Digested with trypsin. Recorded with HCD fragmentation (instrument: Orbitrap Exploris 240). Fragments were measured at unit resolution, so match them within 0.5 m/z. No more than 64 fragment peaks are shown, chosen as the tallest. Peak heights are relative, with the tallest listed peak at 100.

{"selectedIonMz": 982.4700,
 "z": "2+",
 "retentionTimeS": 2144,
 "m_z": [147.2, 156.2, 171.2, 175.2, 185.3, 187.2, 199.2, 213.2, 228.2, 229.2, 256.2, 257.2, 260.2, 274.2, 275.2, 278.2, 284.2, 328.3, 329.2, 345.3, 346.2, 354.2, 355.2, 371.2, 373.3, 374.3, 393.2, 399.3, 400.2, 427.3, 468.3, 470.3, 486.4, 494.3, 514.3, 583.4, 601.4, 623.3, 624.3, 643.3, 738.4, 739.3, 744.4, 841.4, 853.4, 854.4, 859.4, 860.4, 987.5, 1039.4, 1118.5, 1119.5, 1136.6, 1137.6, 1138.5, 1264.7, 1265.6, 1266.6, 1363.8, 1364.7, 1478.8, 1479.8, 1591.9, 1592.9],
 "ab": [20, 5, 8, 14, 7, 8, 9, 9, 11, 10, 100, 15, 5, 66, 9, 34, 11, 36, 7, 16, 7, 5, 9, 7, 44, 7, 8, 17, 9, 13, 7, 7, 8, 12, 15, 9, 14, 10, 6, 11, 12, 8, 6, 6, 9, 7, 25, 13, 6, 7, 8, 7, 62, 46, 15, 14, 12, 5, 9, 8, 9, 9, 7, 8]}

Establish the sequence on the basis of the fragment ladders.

The precursor at m/z 982.4700, charge 2+, has a neutral mass of 1962.925 Da.

The y ions, taken from the C-terminus, build up from water plus a proton (19.018):
y1 147.2: +128.2 = K/Q
y2 278.2: +131.0 = M
y3 393.2: +115.0 = D
y4 494.3: +101.1 = T
y5 623.3: +129.0 = E
y6 738.4: +115.1 = D
y7 853.4: +115.0 = D
y8 1039.4: +186.0 = W
y9 1136.6: +97.2 = P
y10 1264.7: +128.1 = K/Q
y11 1363.8: +99.1 = V
y12 1478.8: +115.0 = D
y13 1591.9: +113.1 = L/I
What remains between the final y ion and the whole peptide (MH+)? 372.0 = possibly W + W

The b series goes from the N-terminus, and its starting value is a proton (1.007):
b2 175.2: +174.2 = a gap (could be A + C, or S + S, in either order)
b3 274.2: +99.0 = V
b4 373.3: +99.1 = V
b5 486.4: +113.1 = L/I
b6 601.4: +115.0 = D

Sequence with mass gaps: [174.2]VVLDV(K/Q)PWDDETDM(K/Q). Leu and Ile weigh the same, so both are written L.

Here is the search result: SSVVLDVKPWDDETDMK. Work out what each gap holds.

174.2 Da is SS, whose residues add up to 174.064.
The whole peptide comes to 1962.924 Da, against 1962.925 measured.

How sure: confident
Fragment matches: {"147.2": "y1", "278.2": "y2", "393.2": "y3", "494.3": "y4", "623.3": "y5", "738.4": "y6", "853.4": "y7", "1039.4": "y8", "1136.6": "y9", "1264.7": "y10", "1363.8": "y11", "1478.8": "y12", "1591.9": "y13", "175.2": "b2", "274.2": "b3", "373.3": "b4", "486.4": "b5", "601.4": "b6", "260.2": "y2-18", "1118.5": "y9-18", "256.2": "b3-18", "355.2": "b4-18", "468.3": "b5-18", "583.4": "b6-18", "345.3": "a4", "374.3": "b4 isotope", "1137.6": "y9 isotope", "1265.6": "y10 isotope", "1364.7": "y11 isotope", "1479.8": "y12 isotope", "1592.9": "y13 isotope"}